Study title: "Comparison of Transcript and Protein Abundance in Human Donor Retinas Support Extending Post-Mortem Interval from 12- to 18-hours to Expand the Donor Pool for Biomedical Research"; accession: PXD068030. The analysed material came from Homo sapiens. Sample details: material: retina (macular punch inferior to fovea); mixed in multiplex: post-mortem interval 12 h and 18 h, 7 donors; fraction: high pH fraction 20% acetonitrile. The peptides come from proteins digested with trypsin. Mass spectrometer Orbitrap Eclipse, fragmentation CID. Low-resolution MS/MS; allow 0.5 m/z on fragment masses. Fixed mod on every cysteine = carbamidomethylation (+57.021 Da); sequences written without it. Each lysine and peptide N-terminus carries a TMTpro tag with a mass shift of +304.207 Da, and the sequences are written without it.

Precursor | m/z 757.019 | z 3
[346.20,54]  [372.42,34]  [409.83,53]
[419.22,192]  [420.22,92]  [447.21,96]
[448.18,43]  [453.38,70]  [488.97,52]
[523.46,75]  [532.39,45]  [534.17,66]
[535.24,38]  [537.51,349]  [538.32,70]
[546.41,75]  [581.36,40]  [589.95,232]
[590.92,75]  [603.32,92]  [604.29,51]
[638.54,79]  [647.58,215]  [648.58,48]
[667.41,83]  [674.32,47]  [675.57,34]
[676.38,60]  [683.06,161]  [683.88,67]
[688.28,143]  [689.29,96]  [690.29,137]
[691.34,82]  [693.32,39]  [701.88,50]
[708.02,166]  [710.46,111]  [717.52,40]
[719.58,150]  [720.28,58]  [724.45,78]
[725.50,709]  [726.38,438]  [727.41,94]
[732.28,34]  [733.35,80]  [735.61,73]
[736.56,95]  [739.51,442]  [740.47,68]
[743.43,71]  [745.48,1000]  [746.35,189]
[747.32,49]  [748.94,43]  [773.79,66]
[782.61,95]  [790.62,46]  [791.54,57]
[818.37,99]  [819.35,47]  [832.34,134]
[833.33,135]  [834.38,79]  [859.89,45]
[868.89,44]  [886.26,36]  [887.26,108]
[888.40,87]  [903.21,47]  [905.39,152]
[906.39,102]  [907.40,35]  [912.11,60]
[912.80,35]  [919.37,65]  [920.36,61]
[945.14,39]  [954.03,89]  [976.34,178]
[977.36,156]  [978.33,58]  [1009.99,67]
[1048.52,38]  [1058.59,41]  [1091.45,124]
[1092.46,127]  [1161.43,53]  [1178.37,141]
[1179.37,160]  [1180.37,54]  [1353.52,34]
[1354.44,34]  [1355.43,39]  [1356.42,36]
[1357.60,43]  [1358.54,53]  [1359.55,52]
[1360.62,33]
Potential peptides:
* NPSSAGSWN[Deamidated]SGSSGPGSTGNR - 90%
Mods: deamidation on N9
Calculated monoisotopic mass: 2268.0328 Da
Protein match: Fibrinogen alpha chain (FGA, P02671)
Taxon: Homo sapiens
Measured neutral mass: 2268.035 Da
Peak assignments: y3 at 346.20 | b1 at 419.22 | y4 at 447.21 | y5 at 534.17 | y13(2+) at 589.95 | b3 at 603.32 | b10(2+) at 647.58 | y14(2+) at 683.06 | y7 at 688.28 | b4 at 690.29 | b12-H2O(2+) at 710.46 | b12(2+) at 719.58 | y8 at 745.48 | y8 isotope at 746.35 | b6 at 818.37 | b6 isotope at 819.35 | y9 at 832.34 | b7 at 905.39 | b7 isotope at 906.39 | y10 at 919.37 | y11 at 976.34 | b8 at 1091.45 | y13 at 1178.37